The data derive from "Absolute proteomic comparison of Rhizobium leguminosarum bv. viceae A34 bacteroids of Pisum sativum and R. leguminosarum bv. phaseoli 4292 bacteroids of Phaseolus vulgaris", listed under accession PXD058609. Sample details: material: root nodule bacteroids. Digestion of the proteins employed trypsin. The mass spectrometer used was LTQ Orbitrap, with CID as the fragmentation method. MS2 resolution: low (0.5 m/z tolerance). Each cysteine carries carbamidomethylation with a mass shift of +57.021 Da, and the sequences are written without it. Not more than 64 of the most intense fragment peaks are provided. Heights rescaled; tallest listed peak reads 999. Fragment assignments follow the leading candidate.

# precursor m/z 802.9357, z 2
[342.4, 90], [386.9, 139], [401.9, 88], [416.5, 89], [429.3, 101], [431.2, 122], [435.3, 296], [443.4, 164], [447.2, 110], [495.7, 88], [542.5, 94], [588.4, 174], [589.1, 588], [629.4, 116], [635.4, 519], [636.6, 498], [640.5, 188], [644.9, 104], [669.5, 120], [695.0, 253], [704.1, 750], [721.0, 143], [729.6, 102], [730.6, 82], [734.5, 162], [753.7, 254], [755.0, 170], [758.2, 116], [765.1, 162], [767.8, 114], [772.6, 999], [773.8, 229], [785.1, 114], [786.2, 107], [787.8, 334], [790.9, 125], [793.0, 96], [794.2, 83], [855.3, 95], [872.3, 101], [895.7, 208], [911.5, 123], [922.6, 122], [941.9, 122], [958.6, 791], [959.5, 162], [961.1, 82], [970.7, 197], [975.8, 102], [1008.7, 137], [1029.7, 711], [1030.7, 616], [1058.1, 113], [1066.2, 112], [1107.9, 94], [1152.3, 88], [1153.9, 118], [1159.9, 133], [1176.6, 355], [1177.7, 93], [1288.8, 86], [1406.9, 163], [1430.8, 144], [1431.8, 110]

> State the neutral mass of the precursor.
1603.857 Da, the result of (m/z minus 1.00728) times 2.

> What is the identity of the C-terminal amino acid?
Arginine [R].

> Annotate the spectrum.
435.3 is y_3 +FIR; 635.4 is y_5 +SL; 772.6 is y_6 +H; 386.9 is y_6++; 958.6 is y_7 +W; 1029.7 is y_8 +A; 1176.6 is y_9 +F; 589.1 is y_9++; 1406.9 is y_11 +TE; 704.1 is y_11++; 753.7 is y_12++ +V; 429.3 is b_4; 970.7 is b_8; 1430.8 is b_12; 1288.8 is y_10-NH3; 629.4 is b_6-H2O; 773.8 is y_6 isotope; 959.5 is y_7 isotope; 1177.7 is y_9 isotope; 1431.8 is b_12 isotope

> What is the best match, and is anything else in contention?
VVTEFAWHSLFIR
Reliability: 99%

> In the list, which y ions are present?
y3, y5, y6, y7, y8, y9, y11 and y12.